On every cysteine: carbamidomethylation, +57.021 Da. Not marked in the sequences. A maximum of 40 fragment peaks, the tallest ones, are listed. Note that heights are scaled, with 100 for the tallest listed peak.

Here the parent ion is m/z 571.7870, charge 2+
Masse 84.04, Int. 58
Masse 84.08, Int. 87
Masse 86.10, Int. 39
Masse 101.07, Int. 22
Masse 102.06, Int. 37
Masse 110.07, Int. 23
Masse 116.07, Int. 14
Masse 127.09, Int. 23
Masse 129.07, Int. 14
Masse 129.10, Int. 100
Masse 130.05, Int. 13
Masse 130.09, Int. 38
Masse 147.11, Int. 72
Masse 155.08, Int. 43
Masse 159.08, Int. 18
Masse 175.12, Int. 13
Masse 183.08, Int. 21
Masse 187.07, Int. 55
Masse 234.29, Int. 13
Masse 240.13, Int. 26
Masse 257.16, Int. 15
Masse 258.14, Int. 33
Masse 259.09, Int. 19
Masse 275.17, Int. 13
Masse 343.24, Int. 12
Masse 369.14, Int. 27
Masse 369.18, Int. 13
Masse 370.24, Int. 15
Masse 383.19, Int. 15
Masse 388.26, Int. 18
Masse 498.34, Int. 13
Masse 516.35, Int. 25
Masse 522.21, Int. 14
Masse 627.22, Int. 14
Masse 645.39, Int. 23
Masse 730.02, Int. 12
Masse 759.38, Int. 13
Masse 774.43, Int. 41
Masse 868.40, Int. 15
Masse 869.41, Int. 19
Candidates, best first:
- [Gln->pyro-Glu]-QAGEEEKLQK | 0.99
Mods: cyclisation to pyroglutamate on the N-terminus
Molecular formula: C48H79N13O19
Theoretical neutral mass: 1141.5615 Da
Precursor mass error: -1.8 ppm
Matched intensity: 80%
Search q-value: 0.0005
Taxon: Mus musculus
Measured neutral mass: 1141.559 Da
Order taken from the database: Q1-A2, G3-E4
Ion assignments:
Masse 84.04, Int. 58 [a1]
Masse 84.08, Int. 87 [imm. K-NH3]
Masse 86.10, Int. 39 [imm. L/I]
Masse 101.07, Int. 22 [imm. Q]
Masse 102.06, Int. 37 [imm. E]
Masse 110.07, Int. 23 [unassigned]
Masse 116.07, Int. 14 [unassigned]
Masse 127.09, Int. 23 [unassigned]
Masse 129.07, Int. 14 [int(AG)]
Masse 129.10, Int. 100 [y1-H2O]
Masse 130.05, Int. 13 [unassigned]
Masse 130.09, Int. 38 [y1-NH3]
Masse 147.11, Int. 72 [y1]
Masse 155.08, Int. 43 [a2]
Masse 159.08, Int. 18 [int(GE-CO)]
Masse 175.12, Int. 13 [unassigned]
Masse 183.08, Int. 21 [b2]
Masse 187.07, Int. 55 [int(GE)]
Masse 234.29, Int. 13 [unassigned]
Masse 240.13, Int. 26 [unassigned]
Masse 257.16, Int. 15 [y2-H2O]
Masse 258.14, Int. 33 [y2-NH3]
Masse 259.09, Int. 19 [int(EE)]
Masse 275.17, Int. 13 [y2]
Masse 343.24, Int. 12 [unassigned]
Masse 369.14, Int. 27 [b4]
Masse 369.18, Int. 13 [unassigned]
Masse 370.24, Int. 15 [y3-H2O]
Masse 383.19, Int. 15 [unassigned]
Masse 388.26, Int. 18 [y3]
Masse 498.34, Int. 13 [y4-H2O]
Masse 516.35, Int. 25 [y4]
Masse 522.21, Int. 14 [unassigned]
Masse 627.22, Int. 14 [b6]
Masse 645.39, Int. 23 [y5]
Masse 730.02, Int. 12 [unassigned]
Masse 759.38, Int. 13 [unassigned]
Masse 774.43, Int. 41 [y6]
Masse 868.40, Int. 15 [b8]
Masse 869.41, Int. 19 [unassigned]

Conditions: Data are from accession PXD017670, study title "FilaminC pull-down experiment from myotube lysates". The study covers Homo sapiens and Mus musculus. Sample conditions: strain: C2 myotubes; material: myotube lysate pull-down eluate (gel band). The peptides result from digestion with trypsin. The instrument in this experiment was Q Exactive. Note that fragments of known charge are reported as if singly charged.